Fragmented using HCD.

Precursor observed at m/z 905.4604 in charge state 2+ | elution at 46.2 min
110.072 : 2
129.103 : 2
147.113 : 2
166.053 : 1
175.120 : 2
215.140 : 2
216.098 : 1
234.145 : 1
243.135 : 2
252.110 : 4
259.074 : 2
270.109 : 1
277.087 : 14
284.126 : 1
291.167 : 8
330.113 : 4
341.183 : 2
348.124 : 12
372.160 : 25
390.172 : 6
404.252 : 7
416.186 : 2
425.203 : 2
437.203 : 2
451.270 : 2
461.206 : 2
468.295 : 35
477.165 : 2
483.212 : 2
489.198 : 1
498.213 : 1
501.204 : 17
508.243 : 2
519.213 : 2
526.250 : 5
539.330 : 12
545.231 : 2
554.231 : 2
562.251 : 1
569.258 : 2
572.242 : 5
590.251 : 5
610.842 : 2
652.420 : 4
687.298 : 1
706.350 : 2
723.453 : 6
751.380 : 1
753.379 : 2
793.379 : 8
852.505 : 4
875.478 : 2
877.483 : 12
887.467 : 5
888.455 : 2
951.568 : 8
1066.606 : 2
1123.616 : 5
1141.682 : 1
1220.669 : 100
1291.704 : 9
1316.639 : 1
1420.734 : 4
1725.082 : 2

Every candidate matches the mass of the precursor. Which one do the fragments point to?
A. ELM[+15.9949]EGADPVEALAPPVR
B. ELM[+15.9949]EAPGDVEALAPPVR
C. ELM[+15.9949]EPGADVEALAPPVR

Answer: B (ELM[+15.9949]EAPGDVEALAPPVR).

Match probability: 0.99
Peaks accounted for: 175.120 y1, 215.140 a2, 243.135 b2, 259.074 int M[+15.9949]E-H2O, 270.109 int PGD, 277.087 int M[+15.9949]E, 330.113 int M[+15.9949]EA-H2O, 348.124 int M[+15.9949]EA, 372.160 b3-H2O, 390.172 b3, 451.270 y4-NH3, 461.206 int LM[+15.9949]EA, 468.295 y4, 501.204 b4-H2O, 519.213 b4, 526.250 b5-CH4SO, 539.330 y5, 569.258 int PGDVEA, 572.242 b5-H2O, 590.251 b5, 610.842 y12(2+), 652.420 y6, 687.298 b6, 723.453 y7, 852.505 y8, 951.568 y9, 1066.606 y10, 1123.616 y11, 1220.669 y12, 1291.704 y13, 1420.734 y14